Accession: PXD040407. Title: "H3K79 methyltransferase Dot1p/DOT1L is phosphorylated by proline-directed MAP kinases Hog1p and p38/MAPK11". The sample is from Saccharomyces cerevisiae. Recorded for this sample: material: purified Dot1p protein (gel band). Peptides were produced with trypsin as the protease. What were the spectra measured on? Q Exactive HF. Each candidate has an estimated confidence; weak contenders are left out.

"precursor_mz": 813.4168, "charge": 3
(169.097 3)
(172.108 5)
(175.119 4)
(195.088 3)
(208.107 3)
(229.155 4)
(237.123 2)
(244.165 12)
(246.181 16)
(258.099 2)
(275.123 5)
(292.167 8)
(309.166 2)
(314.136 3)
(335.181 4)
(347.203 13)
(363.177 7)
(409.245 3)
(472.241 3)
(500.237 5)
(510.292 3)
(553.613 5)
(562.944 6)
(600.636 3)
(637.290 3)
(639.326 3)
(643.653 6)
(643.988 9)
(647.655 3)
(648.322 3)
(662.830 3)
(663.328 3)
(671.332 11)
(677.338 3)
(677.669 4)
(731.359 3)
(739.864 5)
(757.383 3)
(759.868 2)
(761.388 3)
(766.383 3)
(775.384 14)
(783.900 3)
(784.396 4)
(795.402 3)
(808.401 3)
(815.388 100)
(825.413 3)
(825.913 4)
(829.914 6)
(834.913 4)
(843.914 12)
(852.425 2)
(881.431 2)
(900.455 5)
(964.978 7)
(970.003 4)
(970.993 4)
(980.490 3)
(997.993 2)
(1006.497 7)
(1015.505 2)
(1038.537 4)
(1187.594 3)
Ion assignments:
* 169.097 = b2
* 208.107 = b3-H2O
* 229.155 = y2-NH3
* 246.181 = y2
* 335.181 = a4
* 363.177 = b4
* 409.245 = y3
* 472.241 = a5
* 500.237 = b5
* 510.292 = y4
* 637.290 = b6
* 731.359 = b13-NH3++
* 739.864 = b13++
* 757.383 = y19+++
* 766.383 = b14-H2O++
* 775.384 = b14++
* 834.913 = b15-H2O++
* 843.914 = b15++
* 900.455 = b16++
* 964.978 = b17++
* 970.003 = y16++
* 1006.497 = b18-H2O++
* 1015.505 = b18++
* 1038.537 = y17++
Proposed peptides:
- APGHHHTLVREENAHLETYKV - secure
Modified residues: none; Formula: C107H164N34O32; Precursor mass error: +1.4 ppm; Explained intensity: 32%; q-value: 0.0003; Organism: Saccharomyces cerevisiae; Precursor neutral mass: 2437.229 Da; Residues the ladder does not order: A1-P2, G3-H4, T7-N13, K20-V21